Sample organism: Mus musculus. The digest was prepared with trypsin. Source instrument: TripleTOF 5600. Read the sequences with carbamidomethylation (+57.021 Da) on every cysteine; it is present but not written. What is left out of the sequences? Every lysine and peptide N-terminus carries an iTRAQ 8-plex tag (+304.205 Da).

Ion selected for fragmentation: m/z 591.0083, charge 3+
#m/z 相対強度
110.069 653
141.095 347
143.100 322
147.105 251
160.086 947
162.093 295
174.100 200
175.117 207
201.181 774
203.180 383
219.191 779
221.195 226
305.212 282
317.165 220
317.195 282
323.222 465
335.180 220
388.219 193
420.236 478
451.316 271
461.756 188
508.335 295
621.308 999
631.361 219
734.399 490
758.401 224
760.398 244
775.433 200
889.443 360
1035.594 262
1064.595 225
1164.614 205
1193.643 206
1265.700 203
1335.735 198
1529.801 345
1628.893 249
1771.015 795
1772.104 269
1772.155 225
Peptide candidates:
#1 RANEFLEVGK - fairly confident, 90%
Precursor error: -12.3 ppm | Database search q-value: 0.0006 | Protein's organism: Mus musculus | Precursor neutral mass: 1770.003 Da
Fragment matches:
305.212 cleaved tag
388.219 b4++
451.316 y1
461.756 b5++
508.335 y2
758.401 b4-NH3
775.433 b4
1035.594 b6
1164.614 b7
1771.015 precursor